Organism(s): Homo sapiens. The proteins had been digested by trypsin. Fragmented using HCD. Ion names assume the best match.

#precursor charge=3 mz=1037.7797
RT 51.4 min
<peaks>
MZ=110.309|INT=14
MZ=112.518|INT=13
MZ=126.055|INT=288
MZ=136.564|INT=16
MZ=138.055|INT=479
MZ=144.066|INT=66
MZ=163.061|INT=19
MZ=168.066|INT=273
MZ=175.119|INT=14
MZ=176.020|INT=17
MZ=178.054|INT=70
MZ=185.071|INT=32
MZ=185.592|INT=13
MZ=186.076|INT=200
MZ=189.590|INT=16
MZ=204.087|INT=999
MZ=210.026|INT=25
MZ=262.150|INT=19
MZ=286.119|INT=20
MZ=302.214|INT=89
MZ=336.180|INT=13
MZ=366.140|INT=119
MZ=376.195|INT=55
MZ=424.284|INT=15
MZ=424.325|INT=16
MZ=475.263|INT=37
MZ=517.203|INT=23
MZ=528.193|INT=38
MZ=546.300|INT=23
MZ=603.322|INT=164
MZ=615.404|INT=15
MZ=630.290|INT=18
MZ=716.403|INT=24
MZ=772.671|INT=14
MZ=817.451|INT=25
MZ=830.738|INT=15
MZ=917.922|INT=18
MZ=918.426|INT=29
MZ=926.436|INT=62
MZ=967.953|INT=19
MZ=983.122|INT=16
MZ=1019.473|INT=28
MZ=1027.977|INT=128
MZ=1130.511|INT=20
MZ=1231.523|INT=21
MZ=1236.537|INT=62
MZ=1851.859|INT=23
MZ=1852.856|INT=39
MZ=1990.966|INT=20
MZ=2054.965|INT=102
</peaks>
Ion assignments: ox HexNAc fragment = 138.055, ox HexNAc fragment = 144.066, ox HexNAc-2H2O = 168.066, y1+ = 175.119, ox HexNAc-H2O = 186.076, ox HexNAc = 204.087, y2+ = 262.150, ox HexHexNAc = 366.140, y3+ = 376.195, y4+ = 475.263, b4+ = 517.203, ox Hex2HexNAc = 528.193, y5+ = 546.300, y6+ = 603.322, b5+ = 630.290, y7+ = 716.403, y8+ = 817.451, Y0++ = 926.436, Y1++ = 1027.977, Y0+ = 1851.859, Y0+ isotope = 1852.856, Y1+ = 2054.965
Interpretation: WTNDLGSN(+1257.45)M(+15.99)TIGAVNSR at M+2
Chance of being right: 90%
Competing matches: none
Molecular formula: C124H201N27O63S; Calculated monoisotopic mass: 3108.3075 Da; Explained intensity: 75%